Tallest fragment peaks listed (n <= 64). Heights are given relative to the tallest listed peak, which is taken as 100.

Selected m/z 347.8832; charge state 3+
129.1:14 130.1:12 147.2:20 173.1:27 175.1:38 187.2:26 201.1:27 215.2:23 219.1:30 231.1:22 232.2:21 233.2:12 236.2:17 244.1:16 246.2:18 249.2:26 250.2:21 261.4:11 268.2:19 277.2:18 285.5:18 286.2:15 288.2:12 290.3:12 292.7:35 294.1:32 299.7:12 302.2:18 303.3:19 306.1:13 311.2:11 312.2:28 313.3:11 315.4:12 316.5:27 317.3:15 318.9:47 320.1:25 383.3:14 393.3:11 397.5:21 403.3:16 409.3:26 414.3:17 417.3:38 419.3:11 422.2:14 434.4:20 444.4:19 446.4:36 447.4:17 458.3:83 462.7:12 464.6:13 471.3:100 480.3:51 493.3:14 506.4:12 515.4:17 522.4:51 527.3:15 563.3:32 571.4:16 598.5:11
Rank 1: KDTIIGAVPK
Estimated probability: 0.95
Formula: C47H84N12O14
Calculated mass: 1040.6230 Da
Intensity explained: 22%
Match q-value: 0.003
Neutral mass: 1040.628 Da
Peak annotations:
129.1 14 none
130.1 12 none
147.2 20 y1
173.1 27 none
175.1 38 none
187.2 26 none
201.1 27 none
215.2 23 none
219.1 30 none
231.1 22 none
232.2 21 none
233.2 12 none
236.2 17 y5++
244.1 16 y2 or b2
246.2 18 none
249.2 26 none
250.2 21 none
261.4 11 none
268.2 19 none
277.2 18 none
285.5 18 none
286.2 15 b5++
288.2 12 none
290.3 12 none
292.7 35 y6++
294.1 32 none
299.7 12 none
302.2 18 none
303.3 19 none
306.1 13 none
311.2 11 none
312.2 28 none
313.3 11 none
315.4 12 none
316.5 27 none
317.3 15 none
318.9 47 none
320.1 25 none
383.3 14 none
393.3 11 none
397.5 21 none
403.3 16 none
409.3 26 none
414.3 17 y4
417.3 38 none
419.3 11 none
422.2 14 none
434.4 20 none
444.4 19 none
446.4 36 none
447.4 17 none
458.3 83 b4
462.7 12 none
464.6 13 none
471.3 100 y5
480.3 51 none
493.3 14 none
506.4 12 none
515.4 17 none
522.4 51 none
527.3 15 none
563.3 32 none
571.4 16 b5
598.5 11 none

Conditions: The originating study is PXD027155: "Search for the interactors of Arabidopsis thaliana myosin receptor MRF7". Sampled organism(s): Arabidopsis thaliana. Sample conditions: strain: Col-0; material: whole seedlings; genotype: overexpression of GFP-ΔMRF7 (lacking DUF593); treatment: GFP-Trap pull-down; time: 2 weeks; medium: half-strength MS agar; extract: GFP-Trap co-immunoprecipitate, in-gel trypsin digest. Digestion was done with trypsin. Instrument: LTQ Orbitrap Velos, CID. Expect fragment mass errors of up to 0.5 m/z.